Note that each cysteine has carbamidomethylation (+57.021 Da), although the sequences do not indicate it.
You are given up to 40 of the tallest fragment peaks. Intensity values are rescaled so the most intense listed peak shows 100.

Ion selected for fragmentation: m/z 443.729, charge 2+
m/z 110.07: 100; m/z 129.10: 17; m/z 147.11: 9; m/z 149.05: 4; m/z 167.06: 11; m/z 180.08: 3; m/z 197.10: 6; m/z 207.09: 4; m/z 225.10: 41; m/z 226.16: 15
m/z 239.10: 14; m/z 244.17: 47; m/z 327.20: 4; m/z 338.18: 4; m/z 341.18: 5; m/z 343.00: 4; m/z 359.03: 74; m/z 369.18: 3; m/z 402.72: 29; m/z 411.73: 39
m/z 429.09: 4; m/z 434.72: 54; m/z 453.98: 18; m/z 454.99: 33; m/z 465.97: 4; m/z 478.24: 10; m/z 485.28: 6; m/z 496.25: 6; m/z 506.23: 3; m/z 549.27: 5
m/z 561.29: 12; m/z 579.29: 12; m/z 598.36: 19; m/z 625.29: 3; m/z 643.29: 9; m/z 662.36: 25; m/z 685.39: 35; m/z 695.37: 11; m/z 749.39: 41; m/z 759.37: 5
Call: HSISAM[Oxidation]PK [99%]
PTMs: oxidation on M6
Molecular formula: C37H63N11O12S
Calculated monoisotopic mass: 885.4378 Da
Share of listed intensity explained: 68%
Bond coverage: 6 of 7
Precursor neutral mass: 885.443 Da
Annotated peaks:
imm. H 110.07
y1-H2O 129.10
y1 147.11
a2 197.10
b2-H2O 207.09
b2 225.10
y2-H2O 226.16
y2 244.17
y3-CH4SO 327.20
b3 338.18
precursor-CH4SO²⁺ 411.73
precursor-H2O²⁺ 434.72
b5-H2O 478.24
y5-CH4SO 485.28
b5 496.25
y5 549.27
b6-CH4SO 579.29
y6-CH4SO 598.36
b6-H2O 625.29
b6 643.29
y6 662.36
y7-CH4SO 685.39
y7 749.39

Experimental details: The sample material stems from Homo sapiens. Protein digestion was performed with trypsin. Fragmented using HCD.